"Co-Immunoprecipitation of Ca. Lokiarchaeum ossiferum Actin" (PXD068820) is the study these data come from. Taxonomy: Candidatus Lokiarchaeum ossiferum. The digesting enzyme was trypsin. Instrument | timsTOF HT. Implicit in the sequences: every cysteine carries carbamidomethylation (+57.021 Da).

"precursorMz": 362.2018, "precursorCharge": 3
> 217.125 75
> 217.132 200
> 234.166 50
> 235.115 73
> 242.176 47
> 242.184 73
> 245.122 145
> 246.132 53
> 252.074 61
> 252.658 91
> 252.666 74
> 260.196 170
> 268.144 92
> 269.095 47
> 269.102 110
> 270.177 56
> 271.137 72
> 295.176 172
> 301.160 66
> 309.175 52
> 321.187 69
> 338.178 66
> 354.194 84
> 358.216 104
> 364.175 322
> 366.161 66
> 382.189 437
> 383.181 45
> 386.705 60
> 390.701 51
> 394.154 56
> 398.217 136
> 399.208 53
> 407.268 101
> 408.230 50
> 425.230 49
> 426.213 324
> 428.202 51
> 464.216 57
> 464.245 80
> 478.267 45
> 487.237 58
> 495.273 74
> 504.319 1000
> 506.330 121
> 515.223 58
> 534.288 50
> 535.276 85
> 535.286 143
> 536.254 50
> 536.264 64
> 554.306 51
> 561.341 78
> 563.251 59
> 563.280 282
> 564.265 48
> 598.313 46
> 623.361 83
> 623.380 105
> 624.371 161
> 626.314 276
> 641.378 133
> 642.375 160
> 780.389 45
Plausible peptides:
1. QALMHPFIK | 98%
PTMs: none | Theoretical neutral mass: 1083.5899 Da | Share of listed intensity explained: 43% | Bonds covered: 5 of 8 | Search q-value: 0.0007 | Protein match: Chromosome partition protein Smc (NEF87_002809, A0ABY6HSN6) | Location: 264-272 | Taxon: Candidatus Lokiarchaeum | Residues the ladder does not order: Q1-L3, I8-K9
Fragment assignments:
y4: 504.319
int LMH: 382.189
b4-18: 426.213
b5-18: 563.280
b3-18: 295.176
y2: 260.196
y5: 641.378
int PFI: 358.216
y3: 407.268
y4(2+): 252.666
int HPFI: 495.273
y5(2+): 321.187
int MHP: 366.161
y6(2+): 386.705
b5-17: 564.265